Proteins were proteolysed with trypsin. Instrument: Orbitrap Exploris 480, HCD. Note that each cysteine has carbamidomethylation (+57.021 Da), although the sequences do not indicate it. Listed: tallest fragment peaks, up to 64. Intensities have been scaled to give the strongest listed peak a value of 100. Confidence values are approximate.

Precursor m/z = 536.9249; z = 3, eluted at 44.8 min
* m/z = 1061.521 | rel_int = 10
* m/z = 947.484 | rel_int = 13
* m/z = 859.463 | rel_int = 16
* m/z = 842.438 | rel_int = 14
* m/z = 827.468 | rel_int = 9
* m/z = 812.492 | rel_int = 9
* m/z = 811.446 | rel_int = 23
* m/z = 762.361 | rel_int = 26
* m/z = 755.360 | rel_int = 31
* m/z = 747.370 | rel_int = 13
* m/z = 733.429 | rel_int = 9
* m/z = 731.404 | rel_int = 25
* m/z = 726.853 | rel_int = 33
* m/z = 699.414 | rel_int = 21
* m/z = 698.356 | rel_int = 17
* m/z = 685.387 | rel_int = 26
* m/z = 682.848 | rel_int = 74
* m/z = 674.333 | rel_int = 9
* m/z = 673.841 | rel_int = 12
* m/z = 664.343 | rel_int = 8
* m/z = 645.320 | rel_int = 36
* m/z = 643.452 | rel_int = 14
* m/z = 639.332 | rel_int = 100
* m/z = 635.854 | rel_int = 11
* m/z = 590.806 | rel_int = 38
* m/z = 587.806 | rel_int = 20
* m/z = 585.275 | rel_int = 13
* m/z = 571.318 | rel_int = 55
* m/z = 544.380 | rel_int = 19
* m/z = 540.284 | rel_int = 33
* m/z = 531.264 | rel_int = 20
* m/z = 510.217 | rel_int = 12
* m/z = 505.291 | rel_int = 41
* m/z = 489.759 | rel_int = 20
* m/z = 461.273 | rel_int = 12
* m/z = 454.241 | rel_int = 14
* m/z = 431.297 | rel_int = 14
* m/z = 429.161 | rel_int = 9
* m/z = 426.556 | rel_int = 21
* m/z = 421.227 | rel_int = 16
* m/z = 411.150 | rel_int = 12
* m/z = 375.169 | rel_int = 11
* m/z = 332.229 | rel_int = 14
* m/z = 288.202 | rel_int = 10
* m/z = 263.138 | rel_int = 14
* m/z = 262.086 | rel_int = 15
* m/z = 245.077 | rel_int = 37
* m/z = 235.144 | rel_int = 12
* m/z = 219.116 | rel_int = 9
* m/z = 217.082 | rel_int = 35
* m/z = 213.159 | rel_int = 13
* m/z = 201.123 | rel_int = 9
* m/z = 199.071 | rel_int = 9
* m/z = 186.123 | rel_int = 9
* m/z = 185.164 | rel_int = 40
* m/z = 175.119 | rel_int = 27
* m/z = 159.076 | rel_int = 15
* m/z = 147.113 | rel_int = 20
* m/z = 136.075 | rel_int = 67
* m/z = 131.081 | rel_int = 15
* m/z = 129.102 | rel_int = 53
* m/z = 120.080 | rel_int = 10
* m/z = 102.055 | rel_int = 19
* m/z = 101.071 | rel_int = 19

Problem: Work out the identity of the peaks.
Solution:
  175.119 y1
  664.343 y6
  454.241 y8++
  489.759 y9++
  540.284 y10++
  590.806 y11++
  639.332 y12++
  426.556 y12+++
  682.848 y13++
  747.370 y14++
  245.077 b2
  429.161 b4
  673.841 y13-H2O++
  674.333 y13-NH3++
  411.150 b4-H2O
  217.082 a2
  102.055 imm(E)
  120.080 imm(F)

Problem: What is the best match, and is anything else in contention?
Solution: N[+0.9840]ESPTTASRPFSASR (confident)